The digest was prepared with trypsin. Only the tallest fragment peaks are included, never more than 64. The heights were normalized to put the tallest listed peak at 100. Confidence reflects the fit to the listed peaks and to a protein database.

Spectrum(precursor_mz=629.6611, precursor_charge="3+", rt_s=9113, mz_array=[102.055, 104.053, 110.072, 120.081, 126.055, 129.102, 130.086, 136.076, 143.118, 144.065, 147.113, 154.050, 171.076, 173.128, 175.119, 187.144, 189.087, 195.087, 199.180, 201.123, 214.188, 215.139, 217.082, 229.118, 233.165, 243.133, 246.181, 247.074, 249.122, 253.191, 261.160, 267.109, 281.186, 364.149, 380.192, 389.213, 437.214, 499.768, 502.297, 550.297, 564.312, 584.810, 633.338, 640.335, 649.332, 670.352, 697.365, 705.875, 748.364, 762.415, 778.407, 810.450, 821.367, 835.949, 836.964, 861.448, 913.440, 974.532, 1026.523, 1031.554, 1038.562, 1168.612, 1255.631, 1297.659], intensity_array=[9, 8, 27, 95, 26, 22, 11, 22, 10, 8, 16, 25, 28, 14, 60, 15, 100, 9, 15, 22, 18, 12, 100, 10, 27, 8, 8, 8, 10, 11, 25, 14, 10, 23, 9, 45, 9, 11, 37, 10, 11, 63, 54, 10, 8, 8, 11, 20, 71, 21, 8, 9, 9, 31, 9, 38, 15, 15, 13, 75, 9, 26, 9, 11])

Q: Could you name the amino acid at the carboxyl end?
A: Arginine (R)

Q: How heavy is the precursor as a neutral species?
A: 1885.961 Da, found by subtracting 1.00728 from the m/z and multiplying the difference by 3.

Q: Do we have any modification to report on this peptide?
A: No reportable modification.

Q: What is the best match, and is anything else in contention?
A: SEFLLEHGLIDMIVDR [0.99]

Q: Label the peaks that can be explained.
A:
102.055,immonium E
104.053,immonium M
110.072,immonium H
120.081,immonium F
175.119,y1
189.087,a2
195.087,int. HG
201.123,int. ID-CO
215.139,int. LE-CO
217.082,b2
229.118,int. ID
233.165,int. FL-CO
243.133,int. LE
247.074,int. DM
261.160,int. FL
267.109,int. EH
364.149,b3
380.192,int. LEH
389.213,y3
437.214,int. LEHG
502.297,y4
584.810,y10++
633.338,y5
649.332,y11++
697.365,y12-NH3++
705.875,y12++
748.364,y6
762.415,y13++
835.949,y14++
861.448,y7
913.440,b8
974.532,y8
1026.523,b9
1031.554,y9
1168.612,y10
1297.659,y11

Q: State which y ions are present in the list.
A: y1, y3, y4, y5, y6, y7, y8, y9, y10, y11, y12, y13 and y14.

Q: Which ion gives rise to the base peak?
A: What appears at m/z 217.082 is b2, namely the first 2 residues (SE), charge 1+.

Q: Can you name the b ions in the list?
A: b2, b3, b8 and b9.